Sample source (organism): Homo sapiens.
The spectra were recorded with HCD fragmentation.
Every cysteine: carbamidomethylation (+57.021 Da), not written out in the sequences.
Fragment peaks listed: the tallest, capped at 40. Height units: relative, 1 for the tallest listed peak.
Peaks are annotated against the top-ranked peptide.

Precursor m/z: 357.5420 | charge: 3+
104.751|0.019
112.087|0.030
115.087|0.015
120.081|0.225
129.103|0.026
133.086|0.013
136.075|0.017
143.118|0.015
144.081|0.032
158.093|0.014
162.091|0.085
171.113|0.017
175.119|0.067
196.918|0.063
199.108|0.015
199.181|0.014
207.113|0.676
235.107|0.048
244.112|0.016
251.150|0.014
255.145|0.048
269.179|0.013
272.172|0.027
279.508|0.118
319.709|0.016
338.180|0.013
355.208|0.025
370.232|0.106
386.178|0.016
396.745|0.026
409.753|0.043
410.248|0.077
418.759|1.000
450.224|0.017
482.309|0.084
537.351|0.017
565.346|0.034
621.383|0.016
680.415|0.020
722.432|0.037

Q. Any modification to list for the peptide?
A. No, none.

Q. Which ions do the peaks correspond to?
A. imm(R-NH3) at 112.087 | imm(F) at 120.081 | y1-NH3 at 158.093 | int PT-CO at 171.113 | y1 at 175.119 | int PT at 199.108 | a2 at 207.113 | b2 at 235.107 | y2-NH3 at 255.145 | y2 at 272.172 | y7+++ at 279.508 | y5++ at 319.709 | int PTR at 355.208 | y6++ at 370.232 | y7-H2O++ at 409.753 | y7-NH3++ at 410.248 | y7++ at 418.759 | y4 at 482.309 | int PTRPI at 565.346 | y5-NH3 at 621.383 | y6-NH3 at 722.432

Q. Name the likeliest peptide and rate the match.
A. SFPTRPIPR (secure, 99%)